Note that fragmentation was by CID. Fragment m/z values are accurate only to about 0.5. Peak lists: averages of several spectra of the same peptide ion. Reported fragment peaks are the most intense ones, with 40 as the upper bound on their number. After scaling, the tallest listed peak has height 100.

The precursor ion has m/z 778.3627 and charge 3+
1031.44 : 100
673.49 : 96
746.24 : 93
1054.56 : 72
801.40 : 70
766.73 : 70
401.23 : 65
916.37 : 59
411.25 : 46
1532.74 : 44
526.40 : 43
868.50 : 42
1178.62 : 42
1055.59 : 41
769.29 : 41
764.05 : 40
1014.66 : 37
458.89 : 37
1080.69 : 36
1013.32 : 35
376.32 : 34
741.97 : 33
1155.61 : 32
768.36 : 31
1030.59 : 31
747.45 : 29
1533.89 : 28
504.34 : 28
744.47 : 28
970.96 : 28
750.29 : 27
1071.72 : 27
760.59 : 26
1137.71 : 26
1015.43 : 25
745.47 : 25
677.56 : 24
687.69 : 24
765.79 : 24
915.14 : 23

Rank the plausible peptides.
1. (itraq8)-AQGGSYGETFDDGAFDHVR, very high

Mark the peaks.
376.32: b1
401.23: y7^2
411.25: y3
458.89: y8^2
504.34: b2
526.40: y4
673.49: y5
744.47: y6
766.73: b12^2
801.40: y7
868.50: b6
915.14: y17^2
916.37: y8
1030.59: b17^2
1031.44: y9
1054.56: b8
1055.59: b8+i
1155.61: b9
1178.62: y10
1532.74: b12
1533.89: b12+i

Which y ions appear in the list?
y3, y4, y5, y6, y7, y8, y9, y10 and y17.

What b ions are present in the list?
b1, b2, b6, b8, b9, b12 and b17.

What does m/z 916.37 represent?
m/z 916.37, ion y8, the last 8 residues (DGAFDHVR), charge 1+.